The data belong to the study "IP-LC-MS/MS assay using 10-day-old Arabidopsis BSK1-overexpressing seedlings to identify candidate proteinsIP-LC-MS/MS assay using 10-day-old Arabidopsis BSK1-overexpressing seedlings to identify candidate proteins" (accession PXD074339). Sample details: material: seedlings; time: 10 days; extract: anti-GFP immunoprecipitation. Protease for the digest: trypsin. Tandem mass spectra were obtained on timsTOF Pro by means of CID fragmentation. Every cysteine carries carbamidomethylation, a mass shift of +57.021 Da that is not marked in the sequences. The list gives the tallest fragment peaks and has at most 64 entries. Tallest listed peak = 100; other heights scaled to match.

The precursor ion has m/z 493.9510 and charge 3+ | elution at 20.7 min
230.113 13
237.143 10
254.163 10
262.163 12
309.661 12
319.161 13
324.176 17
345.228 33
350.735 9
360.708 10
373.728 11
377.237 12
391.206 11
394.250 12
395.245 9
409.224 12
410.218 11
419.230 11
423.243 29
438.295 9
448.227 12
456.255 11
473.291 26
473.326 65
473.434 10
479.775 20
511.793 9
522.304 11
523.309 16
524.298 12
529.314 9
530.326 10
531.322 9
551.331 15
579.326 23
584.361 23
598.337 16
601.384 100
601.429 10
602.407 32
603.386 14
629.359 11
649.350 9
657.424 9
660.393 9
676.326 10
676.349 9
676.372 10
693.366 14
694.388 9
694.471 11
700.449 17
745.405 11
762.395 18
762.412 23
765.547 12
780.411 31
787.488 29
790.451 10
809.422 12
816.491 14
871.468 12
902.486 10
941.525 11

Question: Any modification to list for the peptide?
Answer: Modifications to report: none.

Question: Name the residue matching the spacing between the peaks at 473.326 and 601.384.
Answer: The gap equals 128.058 and corresponds to glutamine (Q), which has a residue mass of 128.059.

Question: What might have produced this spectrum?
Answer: HVSVVGNSVQGLRK
ID confidence: 0.99

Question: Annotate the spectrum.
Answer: b3 at 324.176, y6++ at 350.735, y7++ at 394.250, a4 at 395.245, b4 at 423.243, y4 at 473.326, y9++ at 479.775, b5 at 522.304, y10++ at 529.314, b6 at 579.326, y5-NH3 at 584.361, y5 at 601.384, b7-NH3 at 676.349, b7 at 693.366, y6 at 700.449, b8-H2O at 762.395, b8 at 780.411, y7 at 787.488, y9-NH3 at 941.525

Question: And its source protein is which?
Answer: E3 ubiquitin-protein ligase KEG (KEG, Q9FY48), residues 57 to 70 (not unique: other genes encoding it, 3).

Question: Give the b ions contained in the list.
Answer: b3, b4, b5, b6, b7 and b8.

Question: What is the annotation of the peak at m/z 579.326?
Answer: m/z: 579.326 | Ion: b6 | Description: the first 6 residues (HVSVVG), charge 1+

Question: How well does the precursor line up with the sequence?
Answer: The deviation from the calculated m/z of 493.9512 is -0.4 ppm.